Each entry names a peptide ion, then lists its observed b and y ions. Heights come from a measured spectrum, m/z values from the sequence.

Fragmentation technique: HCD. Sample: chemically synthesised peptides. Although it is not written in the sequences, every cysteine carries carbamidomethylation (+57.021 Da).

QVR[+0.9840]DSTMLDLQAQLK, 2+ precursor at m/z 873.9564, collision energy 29
147.113 11 y1
228.134 29 b2
260.197 25 y2
385.219 12 b3
388.255 22 y3
459.293 52 y4
587.351 29 y5
700.435 39 y6
760.393 4 y13^2+
815.462 85 y7
928.546 92 y8
1059.587 81 y9
1160.634 48 y10
1247.666 60 y11
1362.693 100 y12
1519.778 15 y13

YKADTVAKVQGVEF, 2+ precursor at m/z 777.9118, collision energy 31
166.086 14 y1
292.166 100 b2
295.129 19 y2
363.203 37 b3
478.230 36 b4
579.277 29 y5
581.317 14 b11^2+
630.851 22 b12^2+
678.346 45 y6
695.372 40 b13^2+
696.380 28 y13^2+
749.383 30 b7
806.441 28 y7
877.478 63 y8
976.546 35 y9
1077.594 23 y10
1104.605 25 b10
1192.621 23 y11
1260.695 24 b12
1263.658 58 y12

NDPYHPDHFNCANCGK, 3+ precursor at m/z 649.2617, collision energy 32
147.113 18 y1
204.134 16 y2
230.077 38 b2
327.130 12 b3
364.165 21 y3
478.208 24 y4
485.697 3 y8^2+
488.699 4 b8^2+
490.193 3 b4
549.245 17 y5
554.227 27 y9^2+
562.233 3 b9^2+
611.740 5 y10^2+
619.255 5 b10^2+
627.252 9 b5
660.266 100 y11^2+
709.276 24 y6
728.796 60 y12^2+
791.810 4 b13^2+
810.328 21 y13^2+
823.319 41 y7
858.854 70 y14^2+
916.367 5 y15^2+
970.387 22 y8
976.391 8 b8
1107.446 14 y9
1222.473 5 y10
1319.526 39 y11

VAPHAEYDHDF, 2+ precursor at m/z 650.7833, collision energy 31
171.113 8 b2
281.113 7 y2
405.224 2 b4
418.172 10 y3
476.262 4 b5
517.204 42 y8^2+
533.199 3 y4
565.731 100 y9^2+
568.244 9 b10^2+
601.249 10 y10^2+
696.262 5 y5
825.305 7 y6
883.394 6 b8
896.342 32 y7
1033.401 13 y8
1130.454 11 y9

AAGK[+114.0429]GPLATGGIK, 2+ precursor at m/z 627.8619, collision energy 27
143.081 3 b2
147.113 5 y1
200.103 1 b3
260.197 1 y2
317.218 1 y3
374.240 6 y4
442.241 29 b4
475.287 10 y5
499.262 10 b5
528.314 20 y10^2+
546.325 10 y6
556.825 54 y11^2+
592.343 14 y12^2+
659.409 1 y7
709.399 4 b7
756.461 32 y8
780.436 4 b8
813.483 100 y9
881.484 2 b9
995.527 1 b11
1055.621 2 y10
1108.611 3 b12
1112.642 6 y11

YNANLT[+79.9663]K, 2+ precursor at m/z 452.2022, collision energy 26
147.113 18 y1
278.114 86 b2
328.127 5 y2
349.151 13 b3
441.211 6 y3
463.194 4 b4
555.254 23 y4
576.278 6 b5
626.291 100 y5
740.334 68 y6

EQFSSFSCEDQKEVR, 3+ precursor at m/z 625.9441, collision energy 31
175.119 13 y1
258.108 21 b2
274.187 25 y2
330.195 1 y5^2+
387.709 1 y6^2+
403.230 9 y3
405.177 1 b3
531.325 7 y4
532.245 18 y8^2+
575.761 71 y9^2+
649.296 57 y10^2+
659.383 15 y5
692.812 68 y11^2+
736.328 100 y12^2+
774.410 16 y6
809.862 77 y13^2+
903.453 17 y7
1063.484 18 y8
1150.516 22 y9
1297.584 5 y10

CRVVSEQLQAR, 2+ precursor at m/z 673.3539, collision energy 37
175.119 100 y1
246.156 19 y2
317.139 31 b2
366.179 19 b6^2+
374.215 12 y3
430.208 12 b7^2+
515.276 12 b4
615.357 31 y5
731.350 44 b6
744.400 25 y6
831.432 94 y7
859.409 62 b7
930.500 69 y8
972.493 38 b8
1029.569 69 y9
1100.552 25 b9

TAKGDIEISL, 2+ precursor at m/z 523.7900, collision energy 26
132.102 29 y1
173.092 3 b2
219.134 100 y2
332.218 9 y3
358.185 8 b7^2+
414.727 10 b8^2+
458.243 19 b9^2+
473.235 5 b5
586.320 12 b6
715.362 78 b7
828.446 78 b8
874.488 3 y8
915.478 24 b9

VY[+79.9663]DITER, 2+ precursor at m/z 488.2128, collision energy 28
175.119 13 y1
304.162 7 y2
343.105 27 b2
405.209 31 y3
458.132 33 b3
518.293 26 y4
571.216 3 b4
633.320 83 y5
876.350 100 y6

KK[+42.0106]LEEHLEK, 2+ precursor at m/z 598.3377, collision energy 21
147.113 21 y1
276.155 24 y2
299.208 60 b2
389.239 16 y3
412.292 17 b3
460.764 9 b7^2+
525.285 74 b8^2+
526.298 28 y4
534.290 26 y8^2+
541.334 10 b4
655.341 17 y5
670.377 21 b5
784.384 24 y6
807.436 14 b6
897.468 100 y7
920.520 37 b7
1049.563 30 b8
1067.573 10 y8

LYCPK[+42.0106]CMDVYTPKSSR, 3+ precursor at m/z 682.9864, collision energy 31
175.119 4 y1
262.151 4 y2
277.155 38 b2
287.669 16 y5^2+
338.193 4 y6^2+
349.183 9 y3
419.725 3 y7^2+
437.185 19 b3
469.259 5 y8^2+
574.331 69 y5
592.292 9 y10^2+
672.308 12 y11^2+
675.378 25 y6
757.361 14 y12^2+
805.887 100 y13^2+
838.442 40 y7
885.902 23 y14^2+
937.510 16 y8
1052.537 19 y9
1183.578 18 y10
1343.608 27 y11